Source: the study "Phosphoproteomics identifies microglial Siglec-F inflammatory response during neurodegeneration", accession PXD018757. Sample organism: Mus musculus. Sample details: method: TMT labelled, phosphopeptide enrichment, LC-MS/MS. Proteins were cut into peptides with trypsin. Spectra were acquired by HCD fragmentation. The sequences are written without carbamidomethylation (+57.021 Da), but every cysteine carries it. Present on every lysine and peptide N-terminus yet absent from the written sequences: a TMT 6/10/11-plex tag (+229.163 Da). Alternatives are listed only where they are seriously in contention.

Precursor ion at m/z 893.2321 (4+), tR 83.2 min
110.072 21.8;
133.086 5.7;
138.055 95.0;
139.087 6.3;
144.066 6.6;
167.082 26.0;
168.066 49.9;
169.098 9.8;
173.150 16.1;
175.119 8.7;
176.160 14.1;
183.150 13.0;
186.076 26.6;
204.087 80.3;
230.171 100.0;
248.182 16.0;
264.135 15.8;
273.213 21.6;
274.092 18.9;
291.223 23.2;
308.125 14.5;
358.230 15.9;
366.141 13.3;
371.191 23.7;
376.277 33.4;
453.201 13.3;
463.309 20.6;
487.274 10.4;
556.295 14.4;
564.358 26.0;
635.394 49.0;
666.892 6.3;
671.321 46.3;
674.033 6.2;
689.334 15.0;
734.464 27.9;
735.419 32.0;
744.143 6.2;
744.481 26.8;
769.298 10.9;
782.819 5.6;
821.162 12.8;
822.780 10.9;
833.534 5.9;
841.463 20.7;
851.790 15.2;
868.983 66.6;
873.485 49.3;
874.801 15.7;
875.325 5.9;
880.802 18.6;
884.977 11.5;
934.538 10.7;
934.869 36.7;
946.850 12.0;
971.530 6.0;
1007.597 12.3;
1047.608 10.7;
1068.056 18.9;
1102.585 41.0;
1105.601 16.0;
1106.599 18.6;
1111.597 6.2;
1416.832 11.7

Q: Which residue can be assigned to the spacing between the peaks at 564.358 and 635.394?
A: The residue mass of alanine (A) is 71.037, which matches the gap of 71.036.

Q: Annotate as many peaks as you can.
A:
* 376.28 = y1
* 463.31 = y2
* 564.36 = y3
* 635.39 = y4
* 734.46 = y5
* 833.53 = y6
* 1007.60 = y8
* 1416.83 = y12
* 744.14 = y15+++
* 934.54 = y20+++
* 358.23 = b1
* 487.27 = b2
* 769.30 = b4
* 556.30 = b3-H3PO4
* 671.32 = b4-H3PO4
* 230.17 = whole tag

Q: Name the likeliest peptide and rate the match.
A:
1. QES(ph)DPEDDDVKKPALQSSVVATSK (confident)